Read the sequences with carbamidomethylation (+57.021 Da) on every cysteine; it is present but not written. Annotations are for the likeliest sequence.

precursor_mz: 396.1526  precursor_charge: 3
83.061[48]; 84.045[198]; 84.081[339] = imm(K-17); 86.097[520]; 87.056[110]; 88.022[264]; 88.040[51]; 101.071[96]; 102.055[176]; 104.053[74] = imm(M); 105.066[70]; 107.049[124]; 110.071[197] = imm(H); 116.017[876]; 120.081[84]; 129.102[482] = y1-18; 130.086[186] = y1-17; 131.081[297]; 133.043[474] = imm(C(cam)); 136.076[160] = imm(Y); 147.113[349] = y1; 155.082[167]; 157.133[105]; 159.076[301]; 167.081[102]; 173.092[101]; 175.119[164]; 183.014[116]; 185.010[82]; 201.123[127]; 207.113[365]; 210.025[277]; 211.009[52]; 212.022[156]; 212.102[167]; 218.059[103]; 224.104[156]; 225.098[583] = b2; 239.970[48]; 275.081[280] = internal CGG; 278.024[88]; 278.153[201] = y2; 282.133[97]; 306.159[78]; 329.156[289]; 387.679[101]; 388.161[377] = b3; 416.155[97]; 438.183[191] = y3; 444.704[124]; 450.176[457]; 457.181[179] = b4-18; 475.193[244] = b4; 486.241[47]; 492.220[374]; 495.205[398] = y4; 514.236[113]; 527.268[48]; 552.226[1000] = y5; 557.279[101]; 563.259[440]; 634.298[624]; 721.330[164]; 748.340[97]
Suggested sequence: SHYSCGGCMK (prob. 99%)
PTMs: only the fixed ones
Calculated mass: 1185.4365 Da
Precursor error: -0.5 ppm
Matched intensity: 39%
Protein match: Zinc finger protein 552 (ZNF552, Q9H707)
Location: 210-219

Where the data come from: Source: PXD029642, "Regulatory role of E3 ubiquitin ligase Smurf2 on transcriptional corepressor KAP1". The biological source of the sample is Homo sapiens. The study asks how the E3 ubiquitin ligase SMURF2 binds, ubiquitinates and regulates the transcriptional corepressor KAP1. FLAG-KAP1 was co-expressed in HEK293T cells with wild-type SMURF2, catalytically inactive SMURF2 (CG) or an empty MYC vector. FLAG-KAP1 complexes were immunoprecipitated and analysed by mass spectrometry to define the KAP1 interactome and its ubiquitination. Experimental condition: strain: HEK293T; material: cells; genotype: FLAG-KAP1 overexpression. Proteins were subjected to digestion with trypsin. Instrument and fragmentation method: Q Exactive, HCD.